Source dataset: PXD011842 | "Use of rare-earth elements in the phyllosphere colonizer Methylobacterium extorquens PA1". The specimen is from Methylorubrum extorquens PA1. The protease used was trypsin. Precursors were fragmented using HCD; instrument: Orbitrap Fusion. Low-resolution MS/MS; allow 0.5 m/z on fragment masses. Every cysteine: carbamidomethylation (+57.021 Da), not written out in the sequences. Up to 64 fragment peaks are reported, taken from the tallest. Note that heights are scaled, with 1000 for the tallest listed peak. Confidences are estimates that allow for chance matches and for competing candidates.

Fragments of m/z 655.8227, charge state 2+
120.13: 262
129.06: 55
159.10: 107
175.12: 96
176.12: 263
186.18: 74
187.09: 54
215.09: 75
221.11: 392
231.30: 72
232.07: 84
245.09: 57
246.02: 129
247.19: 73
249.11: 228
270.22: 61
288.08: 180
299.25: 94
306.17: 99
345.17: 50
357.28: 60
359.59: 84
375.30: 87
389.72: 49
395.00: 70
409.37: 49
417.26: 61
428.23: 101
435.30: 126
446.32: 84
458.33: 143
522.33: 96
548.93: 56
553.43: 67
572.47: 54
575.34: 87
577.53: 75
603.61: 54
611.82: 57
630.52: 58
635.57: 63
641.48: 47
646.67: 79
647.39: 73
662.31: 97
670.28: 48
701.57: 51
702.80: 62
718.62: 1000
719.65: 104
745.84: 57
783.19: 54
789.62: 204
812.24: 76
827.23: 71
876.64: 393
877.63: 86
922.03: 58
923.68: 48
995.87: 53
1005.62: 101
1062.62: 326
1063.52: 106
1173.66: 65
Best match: FTGESAPVFEAR (confident, 99%)
Modified residues: none
Formula: C59H87N15O19
Error: +0.4 ppm
Intensity explained: 56%
Cleavages seen: 7 of 11
Taxon: Methylorubrum extorquens
Precursor neutral mass: 1309.631 Da
Residues whose order the peaks leave open: F1-T2, S5-A6, P7-F9
Labelled peaks: [(175.12, "y1"), (221.11, "a2"), (231.30, "b2-H2O"), (246.02, "y2"), (249.11, "b2"), (288.08, "b3-H2O"), (306.17, "b3"), (357.28, "y3-H2O"), (375.30, "y3"), (417.26, "b4-H2O"), (435.30, "b4"), (522.33, "b5 or y4"), (575.34, "b6-H2O"), (701.57, "y6-NH3"), (718.62, "y6"), (719.65, "y6 isotope"), (789.62, "y7 or b8"), (876.64, "y8"), (877.63, "y8 isotope"), (1005.62, "y9"), (1062.62, "y10"), (1063.52, "y10 isotope")]